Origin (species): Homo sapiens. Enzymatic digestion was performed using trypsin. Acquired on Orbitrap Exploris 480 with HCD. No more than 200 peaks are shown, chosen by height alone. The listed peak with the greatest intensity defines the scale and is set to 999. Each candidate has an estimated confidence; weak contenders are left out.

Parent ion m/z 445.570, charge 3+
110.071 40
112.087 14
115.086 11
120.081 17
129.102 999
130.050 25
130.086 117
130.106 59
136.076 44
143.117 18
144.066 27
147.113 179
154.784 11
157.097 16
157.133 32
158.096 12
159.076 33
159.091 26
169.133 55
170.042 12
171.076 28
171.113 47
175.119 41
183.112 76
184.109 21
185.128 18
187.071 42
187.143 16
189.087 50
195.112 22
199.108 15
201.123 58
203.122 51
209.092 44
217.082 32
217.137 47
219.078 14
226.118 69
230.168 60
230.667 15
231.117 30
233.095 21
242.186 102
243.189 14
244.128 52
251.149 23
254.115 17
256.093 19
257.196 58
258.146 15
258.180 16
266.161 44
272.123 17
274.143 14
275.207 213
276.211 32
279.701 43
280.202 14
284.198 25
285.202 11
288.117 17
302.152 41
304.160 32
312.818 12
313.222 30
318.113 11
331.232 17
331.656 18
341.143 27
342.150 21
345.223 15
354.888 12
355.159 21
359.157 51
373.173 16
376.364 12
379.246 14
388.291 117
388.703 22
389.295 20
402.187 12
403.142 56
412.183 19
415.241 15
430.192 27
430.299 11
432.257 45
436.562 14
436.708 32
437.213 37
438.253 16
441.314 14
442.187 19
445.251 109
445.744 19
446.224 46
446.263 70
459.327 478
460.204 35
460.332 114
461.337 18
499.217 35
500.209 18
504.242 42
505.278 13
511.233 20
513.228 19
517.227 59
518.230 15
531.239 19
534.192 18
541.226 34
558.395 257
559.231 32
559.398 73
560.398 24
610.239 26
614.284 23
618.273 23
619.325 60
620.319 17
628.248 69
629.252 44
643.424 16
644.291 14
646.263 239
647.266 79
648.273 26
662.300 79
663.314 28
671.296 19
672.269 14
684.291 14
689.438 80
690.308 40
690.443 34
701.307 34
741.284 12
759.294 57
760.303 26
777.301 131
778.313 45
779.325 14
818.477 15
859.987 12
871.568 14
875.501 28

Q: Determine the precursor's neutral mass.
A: Multiplying (m/z − 1.00728) by 3 gives a neutral mass of 1333.688 Da.

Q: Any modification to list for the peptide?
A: The answer is no.

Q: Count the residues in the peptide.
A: Residues: 12.

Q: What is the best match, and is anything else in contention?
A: DKDTGEMVALKK
P(correct): 0.99
Close rivals: none in contention

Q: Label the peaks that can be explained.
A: 129.102 y1-H2O, 130.086 y1-NH3, 130.106 y1-H2O iso1, 143.117 VA-CO internal, 147.113 y1, 157.133 AL-CO internal, 159.076 TG internal, 171.076 b3-H2O++, 171.113 VA internal, 185.128 AL internal, 187.071 GE internal, 189.087 DT-CO internal, 203.122 MV-CO internal, 217.082 DT internal, 226.118 b2-H2O, 230.168 y4++, 231.117 MV internal, 242.186 LK internal, 243.189 LK internal iso1, 244.128 b2, 257.196 y2-H2O, 258.180 y2-NH3, 275.207 y2, 276.211 y2 iso1, 279.701 y5++, 280.202 y5++ iso1, 284.198 VAL internal, 285.202 VAL internal iso1, 288.117 TGE internal, 302.152 MVA internal, 313.222 ALK internal, 318.113 GEM internal, 341.143 b3-H2O, 345.223 y6++, 359.157 b3, 388.291 y3, 389.295 y3 iso1, 403.142 DTGE internal, 438.253 y8++, 442.187 b4-H2O, 459.327 y4, 460.204 b4, 460.332 y4 iso1, 461.337 y4 iso2, 499.217 b5-H2O, 517.227 b5, 518.230 b5 iso1, 558.395 y5, 559.398 y5 iso1, 560.398 y5 iso2, 618.273 a6, 628.248 b6-H2O, 629.252 b6-H2O iso1, 646.263 b6, 647.266 b6 iso1, 648.273 b6 iso2, 689.438 y6, 690.443 y6 iso1, 759.294 b7-H2O, 760.303 b7-H2O iso1, 777.301 b7, 818.477 y7, 875.501 y8

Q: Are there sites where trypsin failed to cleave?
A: The sequence shows 2: after K2 and K11.

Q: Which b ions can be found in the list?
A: b2, b3, b4, b5, b6 and b7.

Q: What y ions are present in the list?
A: y1, y2, y3, y4, y5, y6, y7 and y8.

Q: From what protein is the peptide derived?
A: Cyclin-dependent kinase 13 (CDK13, Q14004), residues 724 to 735.